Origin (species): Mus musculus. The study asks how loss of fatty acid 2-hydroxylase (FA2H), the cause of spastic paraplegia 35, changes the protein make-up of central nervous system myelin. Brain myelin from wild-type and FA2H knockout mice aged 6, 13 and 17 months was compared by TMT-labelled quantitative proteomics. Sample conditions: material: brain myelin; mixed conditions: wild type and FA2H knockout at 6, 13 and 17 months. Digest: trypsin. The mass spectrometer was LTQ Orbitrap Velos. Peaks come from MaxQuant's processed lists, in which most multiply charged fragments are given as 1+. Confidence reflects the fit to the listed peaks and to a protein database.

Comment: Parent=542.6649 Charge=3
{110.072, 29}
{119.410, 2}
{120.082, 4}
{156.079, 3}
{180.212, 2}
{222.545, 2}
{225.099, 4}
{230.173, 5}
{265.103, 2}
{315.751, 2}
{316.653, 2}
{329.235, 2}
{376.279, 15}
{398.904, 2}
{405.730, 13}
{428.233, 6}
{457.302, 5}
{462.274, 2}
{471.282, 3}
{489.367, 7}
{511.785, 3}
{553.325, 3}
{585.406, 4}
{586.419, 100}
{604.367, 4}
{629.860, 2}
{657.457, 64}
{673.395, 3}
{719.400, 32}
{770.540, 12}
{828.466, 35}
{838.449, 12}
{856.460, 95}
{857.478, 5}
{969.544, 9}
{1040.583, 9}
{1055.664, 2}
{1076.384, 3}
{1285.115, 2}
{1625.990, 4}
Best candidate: [TMT6plex]-VQFN[Deamidated]HIAPLK[TMT6plex]
ID confidence: firm
Competing matches: none in contention
Mods: a TMT 6/10/11-plex tag on the N-terminus, deamidation on N4 and a TMT 6/10/11-plex tag on K10 | Backbone bonds with an ion: 8 of 9 | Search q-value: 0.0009 | Source protein: Contactin-associated protein-like 2 (Cntnap2, Q9CPW0) | Protein's organism: Mus musculus
Identified fragments:
{110.072, 29} [Imm-H]
{119.410, 2} [?]
{120.082, 4} [Imm-F]
{156.079, 3} [?]
{180.212, 2} [?]
{222.545, 2} [?]
{225.099, 4} [?]
{230.173, 5} [cleaved tag]
{265.103, 2} [?]
{315.751, 2} [?]
{316.653, 2} [?]
{329.235, 2} [y(4) 2+]
{376.279, 15} [y(1)]
{398.904, 2} [?]
{405.730, 13} [?]
{428.233, 6} [?]
{457.302, 5} [b(2)]
{462.274, 2} [?]
{471.282, 3} [?]
{489.367, 7} [y(2)]
{511.785, 3} [b(7)-H2O 2+]
{553.325, 3} [?]
{585.406, 4} [?]
{586.419, 100} [y(3)]
{604.367, 4} [b(3)]
{629.860, 2} [?]
{657.457, 64} [y(4)]
{673.395, 3} [?]
{719.400, 32} [b(4)]
{770.540, 12} [y(5)]
{828.466, 35} [a(5)]
{838.449, 12} [b(5)-H2O]
{856.460, 95} [b(5)]
{857.478, 5} [?]
{969.544, 9} [b(6)]
{1040.583, 9} [b(7)]
{1055.664, 2} [?]
{1076.384, 3} [?]
{1285.115, 2} [?]
{1625.990, 4} [p]